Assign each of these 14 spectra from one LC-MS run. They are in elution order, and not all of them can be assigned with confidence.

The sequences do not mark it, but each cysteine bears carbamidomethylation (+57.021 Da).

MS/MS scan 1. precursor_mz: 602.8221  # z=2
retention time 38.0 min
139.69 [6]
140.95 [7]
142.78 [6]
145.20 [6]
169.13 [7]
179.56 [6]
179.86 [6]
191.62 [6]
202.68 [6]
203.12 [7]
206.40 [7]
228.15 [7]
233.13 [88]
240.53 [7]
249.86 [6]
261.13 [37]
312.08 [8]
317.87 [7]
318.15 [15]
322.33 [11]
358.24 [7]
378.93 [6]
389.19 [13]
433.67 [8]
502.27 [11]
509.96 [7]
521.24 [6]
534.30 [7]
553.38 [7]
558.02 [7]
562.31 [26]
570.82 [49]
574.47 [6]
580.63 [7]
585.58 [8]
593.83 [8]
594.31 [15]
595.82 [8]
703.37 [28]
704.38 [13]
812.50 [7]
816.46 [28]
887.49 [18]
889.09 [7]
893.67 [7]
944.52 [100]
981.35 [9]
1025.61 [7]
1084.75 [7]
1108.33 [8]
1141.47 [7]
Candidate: M(ox)IGAINAENKK
Confidence in the match: 60%
Assignments:
139.69 [6] ?
140.95 [7] ?
142.78 [6] ?
145.20 [6] ?
169.13 [7] ?
179.56 [6] ?
179.86 [6] ?
191.62 [6] ?
202.68 [6] ?
203.12 [7] ?
206.40 [7] ?
228.15 [7] ?
233.13 [88] a2
240.53 [7] ?
249.86 [6] ?
261.13 [37] b2
312.08 [8] ?
317.87 [7] ?
318.15 [15] b3
322.33 [11] ?
358.24 [7] ?
378.93 [6] ?
389.19 [13] b4
433.67 [8] ?
502.27 [11] b5
509.96 [7] ?
521.24 [6] ?
534.30 [7] ?
553.38 [7] ?
558.02 [7] ?
562.31 [26] ?
570.82 [49] parent-CH4SO²⁺
574.47 [6] ?
580.63 [7] ?
585.58 [8] ?
593.83 [8] parent-H2O²⁺
594.31 [15] parent-NH3²⁺
595.82 [8] ?
703.37 [28] y6
704.38 [13] ?
812.50 [7] ?
816.46 [28] y7
887.49 [18] y8
889.09 [7] ?
893.67 [7] ?
944.52 [100] y9
981.35 [9] ?
1025.61 [7] ?
1084.75 [7] ?
1108.33 [8] ?
1141.47 [7] ?

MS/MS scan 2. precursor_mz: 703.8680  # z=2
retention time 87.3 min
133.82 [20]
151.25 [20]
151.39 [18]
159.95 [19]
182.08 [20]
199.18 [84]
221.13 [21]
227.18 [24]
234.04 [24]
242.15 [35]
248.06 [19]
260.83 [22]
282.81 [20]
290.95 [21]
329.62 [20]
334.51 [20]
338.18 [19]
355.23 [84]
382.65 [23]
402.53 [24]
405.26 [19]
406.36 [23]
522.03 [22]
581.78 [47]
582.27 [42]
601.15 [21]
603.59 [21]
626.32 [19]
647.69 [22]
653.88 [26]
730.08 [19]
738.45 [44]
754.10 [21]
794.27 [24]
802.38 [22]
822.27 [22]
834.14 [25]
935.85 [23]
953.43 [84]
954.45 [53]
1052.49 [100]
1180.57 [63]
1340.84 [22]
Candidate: IIQVGARPDSSTY
Confidence in the match: 70%
Assignments:
133.82 [20] ?
151.25 [20] ?
151.39 [18] ?
159.95 [19] ?
182.08 [20] y1
199.18 [84] a2
221.13 [21] ?
227.18 [24] b2
234.04 [24] ?
242.15 [35] IQ internal
248.06 [19] ?
260.83 [22] ?
282.81 [20] ?
290.95 [21] ?
329.62 [20] ?
334.51 [20] ?
338.18 [19] ?
355.23 [84] b3
382.65 [23] ?
402.53 [24] ?
405.26 [19] ?
406.36 [23] ?
522.03 [22] ?
581.78 [47] y11-H2O²⁺
582.27 [42] y11-NH3²⁺
601.15 [21] ?
603.59 [21] ?
626.32 [19] ?
647.69 [22] ?
653.88 [26] ?
730.08 [19] ?
738.45 [44] b7
754.10 [21] ?
794.27 [24] ?
802.38 [22] ?
822.27 [22] ?
834.14 [25] ?
935.85 [23] ?
953.43 [84] y9
954.45 [53] ?
1052.49 [100] y10
1180.57 [63] y11
1340.84 [22] ?

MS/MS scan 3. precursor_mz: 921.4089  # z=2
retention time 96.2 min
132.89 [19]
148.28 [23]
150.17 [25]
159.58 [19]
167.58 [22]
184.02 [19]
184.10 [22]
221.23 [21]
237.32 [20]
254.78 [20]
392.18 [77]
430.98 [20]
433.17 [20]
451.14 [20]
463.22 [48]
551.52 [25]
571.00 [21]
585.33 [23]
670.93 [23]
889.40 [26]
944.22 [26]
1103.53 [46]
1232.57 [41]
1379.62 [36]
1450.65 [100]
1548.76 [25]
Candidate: YK(succ)AM(ox)EDDVDEAVAAAK
Confidence in the match: 40%
Assignments:
132.89 [19] ?
148.28 [23] ?
150.17 [25] ?
159.58 [19] ?
167.58 [22] ?
184.02 [19] ?
184.10 [22] ?
221.23 [21] ?
237.32 [20] ?
254.78 [20] ?
392.18 [77] b2
430.98 [20] ?
433.17 [20] ?
451.14 [20] ?
463.22 [48] b3
551.52 [25] ?
571.00 [21] ?
585.33 [23] ?
670.93 [23] ?
889.40 [26] ?
944.22 [26] ?
1103.53 [46] y11
1232.57 [41] y12
1379.62 [36] y13
1450.65 [100] y14
1548.76 [25] ?

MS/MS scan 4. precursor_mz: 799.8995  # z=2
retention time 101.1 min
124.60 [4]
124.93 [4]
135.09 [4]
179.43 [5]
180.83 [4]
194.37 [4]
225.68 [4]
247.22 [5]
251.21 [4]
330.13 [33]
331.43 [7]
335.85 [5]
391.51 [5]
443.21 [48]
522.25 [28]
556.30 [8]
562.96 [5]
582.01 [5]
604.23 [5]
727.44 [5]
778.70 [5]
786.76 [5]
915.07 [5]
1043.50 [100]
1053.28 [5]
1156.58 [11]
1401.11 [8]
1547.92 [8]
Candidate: DDVIIPPSVSNDEAK
Confidence in the match: 60%
Assignments:
124.60 [4] ?
124.93 [4] ?
135.09 [4] ?
179.43 [5] ?
180.83 [4] ?
194.37 [4] ?
225.68 [4] ?
247.22 [5] ?
251.21 [4] ?
330.13 [33] b3
331.43 [7] ?
335.85 [5] ?
391.51 [5] ?
443.21 [48] b4
522.25 [28] y10²⁺
556.30 [8] b5
562.96 [5] ?
582.01 [5] ?
604.23 [5] ?
727.44 [5] ?
778.70 [5] ?
786.76 [5] ?
915.07 [5] ?
1043.50 [100] y10
1053.28 [5] ?
1156.58 [11] y11
1401.11 [8] ?
1547.92 [8] ?

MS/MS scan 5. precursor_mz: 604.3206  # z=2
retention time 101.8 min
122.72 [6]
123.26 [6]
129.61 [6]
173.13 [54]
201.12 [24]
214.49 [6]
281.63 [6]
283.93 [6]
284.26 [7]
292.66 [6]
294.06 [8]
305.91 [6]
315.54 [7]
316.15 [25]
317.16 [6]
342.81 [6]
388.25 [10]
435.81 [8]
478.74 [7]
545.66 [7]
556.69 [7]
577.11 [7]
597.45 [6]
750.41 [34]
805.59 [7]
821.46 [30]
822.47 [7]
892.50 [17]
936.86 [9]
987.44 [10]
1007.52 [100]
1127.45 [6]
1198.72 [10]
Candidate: SIDAAFQSLQK
Confidence in the match: 99%
Assignments:
122.72 [6] ?
123.26 [6] ?
129.61 [6] ?
173.13 [54] a2
201.12 [24] b2
214.49 [6] ?
281.63 [6] ?
283.93 [6] ?
284.26 [7] ?
292.66 [6] ?
294.06 [8] ?
305.91 [6] ?
315.54 [7] ?
316.15 [25] b3
317.16 [6] ?
342.81 [6] ?
388.25 [10] y3
435.81 [8] ?
478.74 [7] ?
545.66 [7] ?
556.69 [7] ?
577.11 [7] ?
597.45 [6] ?
750.41 [34] y6
805.59 [7] ?
821.46 [30] y7
822.47 [7] ?
892.50 [17] y8
936.86 [9] ?
987.44 [10] ?
1007.52 [100] y9
1127.45 [6] ?
1198.72 [10] ?

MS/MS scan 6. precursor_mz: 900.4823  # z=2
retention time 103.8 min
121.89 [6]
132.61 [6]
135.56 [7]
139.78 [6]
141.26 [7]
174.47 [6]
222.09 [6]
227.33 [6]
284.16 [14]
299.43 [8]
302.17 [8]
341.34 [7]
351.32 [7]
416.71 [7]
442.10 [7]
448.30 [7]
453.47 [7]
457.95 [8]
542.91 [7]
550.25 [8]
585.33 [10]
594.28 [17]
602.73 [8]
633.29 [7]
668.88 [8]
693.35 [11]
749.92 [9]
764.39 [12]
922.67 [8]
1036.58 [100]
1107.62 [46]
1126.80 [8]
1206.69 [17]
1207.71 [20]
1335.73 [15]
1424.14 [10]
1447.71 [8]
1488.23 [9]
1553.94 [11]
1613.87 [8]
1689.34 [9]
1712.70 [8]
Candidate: STIYEVAPGVLTK(succ)HGK
Confidence in the match: 25%
Other possibilities: STIYEVAPGVLTKHGK(succ) [10%]
Too few site-determining ions to place the modification firmly.
Assignments (best match):
121.89 [6] ?
132.61 [6] ?
135.56 [7] ?
139.78 [6] ?
141.26 [7] ?
174.47 [6] ?
222.09 [6] ?
227.33 [6] ?
284.16 [14] b3-H2O
299.43 [8] ?
302.17 [8] b3
341.34 [7] ?
351.32 [7] ?
416.71 [7] ?
442.10 [7] ?
448.30 [7] ?
453.47 [7] ?
457.95 [8] ?
542.91 [7] ?
550.25 [8] ?
585.33 [10] ?
594.28 [17] b5
602.73 [8] ?
633.29 [7] ?
668.88 [8] ?
693.35 [11] b6
749.92 [9] ?
764.39 [12] b7
922.67 [8] ?
1036.58 [100] y9
1107.62 [46] y10
1126.80 [8] ?
1206.69 [17] y11
1207.71 [20] ?
1335.73 [15] y12
1424.14 [10] ?
1447.71 [8] ?
1488.23 [9] ?
1553.94 [11] ?
1613.87 [8] ?
1689.34 [9] ?
1712.70 [8] ?

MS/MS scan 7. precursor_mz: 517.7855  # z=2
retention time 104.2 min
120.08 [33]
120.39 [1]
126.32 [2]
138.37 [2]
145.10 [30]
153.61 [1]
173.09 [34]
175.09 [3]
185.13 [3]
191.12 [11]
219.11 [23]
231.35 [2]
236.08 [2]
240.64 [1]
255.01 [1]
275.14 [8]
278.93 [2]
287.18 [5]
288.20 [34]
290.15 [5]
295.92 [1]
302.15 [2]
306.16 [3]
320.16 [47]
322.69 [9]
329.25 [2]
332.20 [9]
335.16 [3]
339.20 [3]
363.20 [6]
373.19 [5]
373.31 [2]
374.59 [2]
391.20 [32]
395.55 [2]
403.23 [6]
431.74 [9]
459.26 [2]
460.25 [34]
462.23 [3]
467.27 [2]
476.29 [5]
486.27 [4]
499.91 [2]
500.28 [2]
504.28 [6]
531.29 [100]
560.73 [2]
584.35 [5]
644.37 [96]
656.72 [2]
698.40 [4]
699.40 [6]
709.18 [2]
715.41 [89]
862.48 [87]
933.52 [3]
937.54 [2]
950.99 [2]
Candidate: TAFAIAGDLR
Confidence in the match: 99%
Assignments:
120.08 [33] imm(F)
120.39 [1] ?
126.32 [2] ?
138.37 [2] ?
145.10 [30] a2
153.61 [1] ?
173.09 [34] b2
175.09 [3] ?
185.13 [3] AI internal
191.12 [11] AF-CO internal
219.11 [23] AF internal
231.35 [2] ?
236.08 [2] ?
240.64 [1] ?
255.01 [1] ?
275.14 [8] ?
278.93 [2] ?
287.18 [5] ?
288.20 [34] y2
290.15 [5] AFA internal
295.92 [1] ?
302.15 [2] b3-H2O
306.16 [3] ?
320.16 [47] b3
322.69 [9] y6²⁺
329.25 [2] ?
332.20 [9] FAI internal
335.16 [3] ?
339.20 [3] ?
363.20 [6] a4
373.19 [5] b4-H2O
373.31 [2] ?
374.59 [2] ?
391.20 [32] b4
395.55 [2] ?
403.23 [6] y3
431.74 [9] y8²⁺
459.26 [2] ?
460.25 [34] y4
462.23 [3] ?
467.27 [2] ?
476.29 [5] a5
486.27 [4] b5-H2O
499.91 [2] ?
500.28 [2] ?
504.28 [6] b5
531.29 [100] y5
560.73 [2] ?
584.35 [5] ?
644.37 [96] y6
656.72 [2] ?
698.40 [4] ?
699.40 [6] ?
709.18 [2] ?
715.41 [89] y7
862.48 [87] y8
933.52 [3] y9
937.54 [2] ?
950.99 [2] ?

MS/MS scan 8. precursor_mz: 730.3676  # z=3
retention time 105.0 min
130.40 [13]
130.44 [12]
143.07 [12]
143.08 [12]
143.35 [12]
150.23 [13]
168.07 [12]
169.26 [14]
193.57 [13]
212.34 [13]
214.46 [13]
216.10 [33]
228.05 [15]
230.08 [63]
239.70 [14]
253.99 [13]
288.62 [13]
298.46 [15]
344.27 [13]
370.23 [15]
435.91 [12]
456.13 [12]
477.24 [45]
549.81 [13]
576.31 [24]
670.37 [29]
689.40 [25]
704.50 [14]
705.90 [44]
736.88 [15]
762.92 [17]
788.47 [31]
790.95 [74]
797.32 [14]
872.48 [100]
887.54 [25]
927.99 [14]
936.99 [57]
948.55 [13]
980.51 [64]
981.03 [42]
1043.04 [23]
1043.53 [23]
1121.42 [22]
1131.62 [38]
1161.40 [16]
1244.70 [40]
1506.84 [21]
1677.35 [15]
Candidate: NDSEYGLAAGIHTSNINTALK
Confidence in the match: 90%
Assignments:
130.40 [13] ?
130.44 [12] ?
143.07 [12] ?
143.08 [12] ?
143.35 [12] ?
150.23 [13] ?
168.07 [12] ?
169.26 [14] ?
193.57 [13] ?
212.34 [13] ?
214.46 [13] ?
216.10 [33] ?
228.05 [15] ?
230.08 [63] b2
239.70 [14] ?
253.99 [13] ?
288.62 [13] ?
298.46 [15] ?
344.27 [13] ?
370.23 [15] ?
435.91 [12] ?
456.13 [12] ?
477.24 [45] ?
549.81 [13] y10²⁺
576.31 [24] ?
670.37 [29] y13²⁺
689.40 [25] ?
704.50 [14] ?
705.90 [44] y14²⁺
736.88 [15] ?
762.92 [17] ?
788.47 [31] ?
790.95 [74] y16²⁺
797.32 [14] ?
872.48 [100] y17²⁺
887.54 [25] ?
927.99 [14] y18-H2O²⁺
936.99 [57] y18²⁺
948.55 [13] ?
980.51 [64] y19²⁺
981.03 [42] ?
1043.04 [23] ?
1043.53 [23] ?
1121.42 [22] ?
1131.62 [38] ?
1161.40 [16] ?
1244.70 [40] ?
1506.84 [21] y15-NH3
1677.35 [15] ?

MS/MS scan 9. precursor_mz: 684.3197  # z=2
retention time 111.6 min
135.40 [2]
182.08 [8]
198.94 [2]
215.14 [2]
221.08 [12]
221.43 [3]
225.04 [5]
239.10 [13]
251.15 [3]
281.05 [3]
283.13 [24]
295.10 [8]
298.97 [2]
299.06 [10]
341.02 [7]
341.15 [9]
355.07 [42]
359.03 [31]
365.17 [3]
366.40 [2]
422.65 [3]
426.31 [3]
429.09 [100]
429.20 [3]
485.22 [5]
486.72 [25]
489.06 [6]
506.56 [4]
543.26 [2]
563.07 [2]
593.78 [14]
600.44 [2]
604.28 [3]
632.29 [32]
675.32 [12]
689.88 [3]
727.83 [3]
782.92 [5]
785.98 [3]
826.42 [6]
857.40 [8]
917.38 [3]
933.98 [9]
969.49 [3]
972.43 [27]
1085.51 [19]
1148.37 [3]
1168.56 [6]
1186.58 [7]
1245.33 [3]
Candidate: HLSM(ox)FPQDLTY
Confidence in the match: 99%
Assignments:
135.40 [2] ?
182.08 [8] y1
198.94 [2] ?
215.14 [2] ?
221.08 [12] ?
221.43 [3] ?
225.04 [5] ?
239.10 [13] ?
251.15 [3] b2
281.05 [3] ?
283.13 [24] y2
295.10 [8] ?
298.97 [2] ?
299.06 [10] ?
341.02 [7] ?
341.15 [9] PQD internal
355.07 [42] ?
359.03 [31] ?
365.17 [3] b6²⁺
366.40 [2] ?
422.65 [3] ?
426.31 [3] ?
429.09 [100] ?
429.20 [3] b7²⁺
485.22 [5] b4
486.72 [25] b8²⁺
489.06 [6] ?
506.56 [4] ?
543.26 [2] b9²⁺
563.07 [2] ?
593.78 [14] b10²⁺
600.44 [2] ?
604.28 [3] ?
632.29 [32] b5
675.32 [12] parent-H2O²⁺
689.88 [3] ?
727.83 [3] ?
782.92 [5] ?
785.98 [3] ?
826.42 [6] ?
857.40 [8] b7
917.38 [3] ?
933.98 [9] ?
969.49 [3] ?
972.43 [27] b8
1085.51 [19] b9
1148.37 [3] ?
1168.56 [6] b10-H2O
1186.58 [7] ?
1245.33 [3] ?

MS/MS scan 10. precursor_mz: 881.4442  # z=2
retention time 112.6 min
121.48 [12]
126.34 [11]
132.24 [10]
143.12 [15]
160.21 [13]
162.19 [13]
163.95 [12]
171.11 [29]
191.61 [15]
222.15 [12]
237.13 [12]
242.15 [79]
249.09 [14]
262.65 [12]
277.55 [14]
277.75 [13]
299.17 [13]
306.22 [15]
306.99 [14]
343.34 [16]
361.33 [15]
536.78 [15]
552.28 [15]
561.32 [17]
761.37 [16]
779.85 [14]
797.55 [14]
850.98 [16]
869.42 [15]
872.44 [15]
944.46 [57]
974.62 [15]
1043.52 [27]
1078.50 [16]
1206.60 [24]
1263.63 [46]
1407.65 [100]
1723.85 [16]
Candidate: AVAIGSGYVYQTTFER
Confidence in the match: 90%
Assignments:
121.48 [12] ?
126.34 [11] ?
132.24 [10] ?
143.12 [15] a2
160.21 [13] ?
162.19 [13] ?
163.95 [12] ?
171.11 [29] b2
191.61 [15] ?
222.15 [12] ?
237.13 [12] ?
242.15 [79] b3
249.09 [14] ?
262.65 [12] ?
277.55 [14] ?
277.75 [13] ?
299.17 [13] ?
306.22 [15] ?
306.99 [14] ?
343.34 [16] ?
361.33 [15] ?
536.78 [15] ?
552.28 [15] y4
561.32 [17] ?
761.37 [16] ?
779.85 [14] ?
797.55 [14] ?
850.98 [16] ?
869.42 [15] ?
872.44 [15] parent-H2O²⁺
944.46 [57] y7
974.62 [15] ?
1043.52 [27] y8
1078.50 [16] ?
1206.60 [24] y9
1263.63 [46] y10
1407.65 [100] y12
1723.85 [16] ?

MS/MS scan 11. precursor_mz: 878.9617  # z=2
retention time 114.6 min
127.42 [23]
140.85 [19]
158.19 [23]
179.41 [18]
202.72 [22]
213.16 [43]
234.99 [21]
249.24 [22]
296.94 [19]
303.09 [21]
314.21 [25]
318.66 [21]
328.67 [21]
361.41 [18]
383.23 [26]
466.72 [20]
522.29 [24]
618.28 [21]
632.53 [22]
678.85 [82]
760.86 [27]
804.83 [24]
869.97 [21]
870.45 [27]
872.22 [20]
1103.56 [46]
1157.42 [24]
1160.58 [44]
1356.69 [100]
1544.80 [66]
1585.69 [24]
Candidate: VITSPVGPYYK(succ)TGFK
Confidence in the match: 30%
Other possibilities: VITSPVGPYYKTGFK(succ) [10%]
Too few site-determining ions to place the modification firmly.
Assignments (best match):
127.42 [23] ?
140.85 [19] ?
158.19 [23] ?
179.41 [18] ?
202.72 [22] ?
213.16 [43] b2
234.99 [21] ?
249.24 [22] ?
296.94 [19] ?
303.09 [21] ?
314.21 [25] b3
318.66 [21] ?
328.67 [21] ?
361.41 [18] ?
383.23 [26] b4-H2O
466.72 [20] ?
522.29 [24] ?
618.28 [21] ?
632.53 [22] ?
678.85 [82] y11²⁺
760.86 [27] ?
804.83 [24] ?
869.97 [21] parent-H2O²⁺
870.45 [27] parent-NH3²⁺
872.22 [20] ?
1103.56 [46] y8
1157.42 [24] ?
1160.58 [44] y9
1356.69 [100] y11
1544.80 [66] ?
1585.69 [24] ?

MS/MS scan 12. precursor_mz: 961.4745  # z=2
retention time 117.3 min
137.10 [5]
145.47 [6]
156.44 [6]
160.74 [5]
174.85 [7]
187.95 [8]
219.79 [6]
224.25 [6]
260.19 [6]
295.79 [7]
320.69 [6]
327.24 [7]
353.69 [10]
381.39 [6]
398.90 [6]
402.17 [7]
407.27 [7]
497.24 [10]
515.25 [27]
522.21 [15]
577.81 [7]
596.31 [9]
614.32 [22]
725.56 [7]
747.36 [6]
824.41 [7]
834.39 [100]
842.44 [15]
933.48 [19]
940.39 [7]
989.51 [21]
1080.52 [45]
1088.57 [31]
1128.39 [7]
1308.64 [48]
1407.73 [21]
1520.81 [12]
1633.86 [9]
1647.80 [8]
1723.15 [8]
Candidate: SGDAALVK(succ)FVPSKPM(ox)CV
Confidence in the match: 40%
Assignments:
137.10 [5] ?
145.47 [6] ?
156.44 [6] ?
160.74 [5] ?
174.85 [7] ?
187.95 [8] ?
219.79 [6] ?
224.25 [6] ?
260.19 [6] ?
295.79 [7] ?
320.69 [6] ?
327.24 [7] ?
353.69 [10] ?
381.39 [6] ?
398.90 [6] ?
402.17 [7] b5
407.27 [7] ?
497.24 [10] b6-H2O
515.25 [27] b6
522.21 [15] y4
577.81 [7] ?
596.31 [9] b7-H2O
614.32 [22] b7
725.56 [7] ?
747.36 [6] ?
824.41 [7] b8-H2O
834.39 [100] y7
842.44 [15] b8
933.48 [19] y8
940.39 [7] ?
989.51 [21] b9
1080.52 [45] y9
1088.57 [31] b10
1128.39 [7] ?
1308.64 [48] y10
1407.73 [21] y11
1520.81 [12] y12
1633.86 [9] ?
1647.80 [8] ?
1723.15 [8] ?

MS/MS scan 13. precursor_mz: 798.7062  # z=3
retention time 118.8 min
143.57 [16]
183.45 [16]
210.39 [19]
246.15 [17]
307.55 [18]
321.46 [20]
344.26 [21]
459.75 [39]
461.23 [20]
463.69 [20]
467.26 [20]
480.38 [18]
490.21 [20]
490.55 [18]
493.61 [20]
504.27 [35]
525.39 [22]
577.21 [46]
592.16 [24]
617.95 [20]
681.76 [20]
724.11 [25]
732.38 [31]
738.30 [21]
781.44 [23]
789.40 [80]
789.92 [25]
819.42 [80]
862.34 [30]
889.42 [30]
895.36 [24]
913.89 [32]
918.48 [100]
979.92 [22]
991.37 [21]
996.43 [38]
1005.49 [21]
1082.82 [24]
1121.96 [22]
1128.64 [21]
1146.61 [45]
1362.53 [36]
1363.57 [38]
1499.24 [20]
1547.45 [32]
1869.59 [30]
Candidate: WENM(ox)PSTEQQDIVSK(succ)LSER with an M+1 precursor
Confidence in the match: 90%
Assignments:
143.57 [16] ?
183.45 [16] ?
210.39 [19] ?
246.15 [17] ?
307.55 [18] ?
321.46 [20] ?
344.26 [21] ?
459.75 [39] y7²⁺
461.23 [20] ?
463.69 [20] ?
467.26 [20] ?
480.38 [18] ?
490.21 [20] ?
490.55 [18] ?
493.61 [20] ?
504.27 [35] y4
525.39 [22] ?
577.21 [46] b4
592.16 [24] ?
617.95 [20] ?
681.76 [20] ?
724.11 [25] ?
732.38 [31] y5
738.30 [21] ?
781.44 [23] ?
789.40 [80] ?
789.92 [25] ?
819.42 [80] y6
862.34 [30] b7
889.42 [30] ?
895.36 [24] ?
913.89 [32] ?
918.48 [100] y7
979.92 [22] ?
991.37 [21] b8
996.43 [38] ?
1005.49 [21] ?
1082.82 [24] ?
1121.96 [22] ?
1128.64 [21] ?
1146.61 [45] y9
1362.53 [36] b11
1363.57 [38] ?
1499.24 [20] ?
1547.45 [32] ?
1869.59 [30] ?

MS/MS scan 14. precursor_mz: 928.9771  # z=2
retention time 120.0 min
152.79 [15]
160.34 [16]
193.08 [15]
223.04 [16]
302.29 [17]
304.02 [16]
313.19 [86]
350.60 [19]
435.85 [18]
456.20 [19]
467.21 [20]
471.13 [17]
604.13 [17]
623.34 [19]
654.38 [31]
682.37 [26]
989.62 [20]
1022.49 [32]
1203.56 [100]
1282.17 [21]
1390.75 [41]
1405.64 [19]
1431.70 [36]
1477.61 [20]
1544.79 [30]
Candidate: ALQIK(succ)PEHYPIVGEY
Confidence in the match: 40%
Assignments:
152.79 [15] ?
160.34 [16] ?
193.08 [15] ?
223.04 [16] ?
302.29 [17] ?
304.02 [16] ?
313.19 [86] b3
350.60 [19] ?
435.85 [18] ?
456.20 [19] ?
467.21 [20] y4
471.13 [17] ?
604.13 [17] ?
623.34 [19] ?
654.38 [31] b5
682.37 [26] ?
989.62 [20] ?
1022.49 [32] ?
1203.56 [100] y10
1282.17 [21] ?
1390.75 [41] b11
1405.64 [19] ?
1431.70 [36] y11
1477.61 [20] ?
1544.79 [30] y12

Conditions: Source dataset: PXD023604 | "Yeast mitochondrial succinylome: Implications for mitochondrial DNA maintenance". Material from Saccharomyces cerevisiae was analysed. Protease used: trypsin. Fragmentation: HCD; instrument: LTQ Orbitrap Elite.